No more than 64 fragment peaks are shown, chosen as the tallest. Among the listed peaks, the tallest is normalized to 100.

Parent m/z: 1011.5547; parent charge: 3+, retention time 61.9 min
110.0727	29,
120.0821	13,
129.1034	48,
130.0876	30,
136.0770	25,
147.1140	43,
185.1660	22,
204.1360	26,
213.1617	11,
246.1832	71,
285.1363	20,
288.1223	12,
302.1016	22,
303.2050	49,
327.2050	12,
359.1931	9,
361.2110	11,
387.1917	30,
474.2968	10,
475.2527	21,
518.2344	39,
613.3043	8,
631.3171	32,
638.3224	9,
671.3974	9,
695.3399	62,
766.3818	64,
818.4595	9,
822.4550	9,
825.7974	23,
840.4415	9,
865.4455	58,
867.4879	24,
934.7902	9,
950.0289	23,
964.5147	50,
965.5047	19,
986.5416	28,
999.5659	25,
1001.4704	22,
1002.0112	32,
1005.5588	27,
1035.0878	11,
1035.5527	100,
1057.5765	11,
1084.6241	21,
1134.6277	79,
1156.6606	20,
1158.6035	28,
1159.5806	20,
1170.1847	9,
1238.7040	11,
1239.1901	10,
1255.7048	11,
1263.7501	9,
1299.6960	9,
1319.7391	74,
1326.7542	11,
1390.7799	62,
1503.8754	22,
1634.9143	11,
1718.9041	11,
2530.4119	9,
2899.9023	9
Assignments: 147.11: y1 +K, 204.14: y2 +G, 303.21: y3 +V, 475.25: y5 +GD, 638.32: y6 +Y, 695.34: y7 +G, 766.38: y8 +A, 865.45: y9 +V, 964.51: y10 +V, 1035.55: y11 +A, 1134.63: y12 +V, 1319.74: y14 +GK, 1390.78: y15 +A, 1503.88: y16 +I, 1634.91: y17 +M, 867.49: y18²⁺ +V, 1299.70: b12, 950.03: b18²⁺, 999.57: b19²⁺ +V, 1035.09: b20²⁺ +A, 1084.62: b21²⁺ +V, 129.10: y1-H2O, 130.09: y1-NH3, 1005.56: parent-H2O³⁺, 288.12: ATD internal, 327.21: VVAG internal, 387.19: ATDV internal, 136.08: Y immonium
Sequence: ESLIDGIKRATDVMIAGKVAVVAGYGDVGK
Match confidence: 0.99
Chemical formula: C133H226N36O42S
Precursor error: +1.5 ppm
Matched intensity: 62%
Protein: Adenosylhomocysteinase (AHCY, P23526)
Residues: 197-226

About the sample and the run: Source species: Homo sapiens. enzyme=trypsin. Fragmentation technique: HCD.